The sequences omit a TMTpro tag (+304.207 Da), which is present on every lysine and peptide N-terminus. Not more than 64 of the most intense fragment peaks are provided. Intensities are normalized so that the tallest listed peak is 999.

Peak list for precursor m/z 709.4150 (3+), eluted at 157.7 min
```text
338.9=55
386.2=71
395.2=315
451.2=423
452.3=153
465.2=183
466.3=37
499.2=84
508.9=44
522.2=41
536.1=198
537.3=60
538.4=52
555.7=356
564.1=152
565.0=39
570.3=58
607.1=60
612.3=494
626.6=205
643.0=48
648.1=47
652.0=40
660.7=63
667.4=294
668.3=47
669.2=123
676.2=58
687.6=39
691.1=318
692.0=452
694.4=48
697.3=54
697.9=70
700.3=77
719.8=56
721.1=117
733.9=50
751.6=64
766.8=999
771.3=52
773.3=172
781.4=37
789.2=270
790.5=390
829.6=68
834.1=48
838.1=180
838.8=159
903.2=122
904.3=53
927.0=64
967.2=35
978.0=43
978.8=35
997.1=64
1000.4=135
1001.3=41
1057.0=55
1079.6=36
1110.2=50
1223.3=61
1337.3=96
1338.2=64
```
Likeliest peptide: EETGIYIINPQLK [very high, 99%]
Modified residues: only the fixed ones
Chemical formula: C85[13C]14H162N18[15N]4O28
Error: -2.3 ppm
Explained intensity: 45%
Bonds covered: 9 of 12
Residues whose order the peaks leave open: E1-G4
Interpreted peaks:
451.2: y1+
564.1: y2+
692.0: y3+
789.2: y4+
395.2: y4++
903.2: y5+
508.9: y6++
721.1: b4+
834.1: b5+
997.1: b6+
499.2: b6++
1110.2: b7+
555.7: b7++
1223.3: b8+
612.3: b8++
1337.3: b9+
669.2: b9++
838.8: b12++
771.3: y4-H2O+
452.3: y1+ 13C
565.0: y2+ 13C
904.3: y5+ 13C
1338.2: b9+ 13C

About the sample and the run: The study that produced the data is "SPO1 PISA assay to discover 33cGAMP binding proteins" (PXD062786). The material is from Bacillus phage SPO1. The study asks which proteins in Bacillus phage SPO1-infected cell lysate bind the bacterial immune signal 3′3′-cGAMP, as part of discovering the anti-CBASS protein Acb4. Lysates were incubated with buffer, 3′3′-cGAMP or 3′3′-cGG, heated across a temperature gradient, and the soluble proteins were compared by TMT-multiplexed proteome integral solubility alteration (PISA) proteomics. Proteins were subjected to digestion with trypsin. MS2 spectra: CID, acquired on Orbitrap Eclipse. Fragment m/z values are accurate only to about 0.5.